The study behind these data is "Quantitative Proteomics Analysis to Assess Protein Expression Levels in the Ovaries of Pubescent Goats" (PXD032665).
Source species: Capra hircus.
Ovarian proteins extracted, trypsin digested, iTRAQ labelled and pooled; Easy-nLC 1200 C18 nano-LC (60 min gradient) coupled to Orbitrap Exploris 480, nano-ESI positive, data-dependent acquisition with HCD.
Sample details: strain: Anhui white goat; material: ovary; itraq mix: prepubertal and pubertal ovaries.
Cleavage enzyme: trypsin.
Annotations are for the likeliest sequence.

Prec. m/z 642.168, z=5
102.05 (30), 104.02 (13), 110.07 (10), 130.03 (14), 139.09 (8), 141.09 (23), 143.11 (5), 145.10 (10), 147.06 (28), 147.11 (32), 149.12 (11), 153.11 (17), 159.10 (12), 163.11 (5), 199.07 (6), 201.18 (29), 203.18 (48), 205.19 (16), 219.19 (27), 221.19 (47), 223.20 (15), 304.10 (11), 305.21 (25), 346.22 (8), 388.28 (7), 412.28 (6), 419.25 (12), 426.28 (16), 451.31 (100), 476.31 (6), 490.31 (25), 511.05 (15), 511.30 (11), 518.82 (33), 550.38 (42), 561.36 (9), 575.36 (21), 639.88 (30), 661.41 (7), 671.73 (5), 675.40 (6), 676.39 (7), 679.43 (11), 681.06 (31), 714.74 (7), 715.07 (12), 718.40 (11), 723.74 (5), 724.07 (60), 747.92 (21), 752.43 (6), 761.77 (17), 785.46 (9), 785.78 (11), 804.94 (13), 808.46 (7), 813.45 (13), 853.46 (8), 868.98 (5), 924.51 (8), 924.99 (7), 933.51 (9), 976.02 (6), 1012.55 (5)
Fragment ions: y1 (451.31), y2 (550.38), y3 (679.43), y4 (853.46), y5 (924.51), b1 (419.25), b2 2+ (426.28), b3 2+ (490.31), b4 2+ (518.82), b5 2+ (575.36), b6 2+ (639.88), b8 2+ (747.92), b9 2+ (804.94), b10 3+ (681.06), b11 3+ (724.07), b12 3+ (761.77), y3-H2O (661.41), int. C(pam)E (304.10), int. K(itraq8)Q (561.36), int. NK(itraq8)E (676.39), immonium E (102.05), cleaved tag (305.21)
Proposed peptide: (itraq8)-NK(itraq8)QGLETDNK(itraq8)ELAC(pam)EVK(itraq8), probability 90%
Matched intensity: 49%
Bonds covered: 15 of 16
Measured neutral mass: 3205.804 Da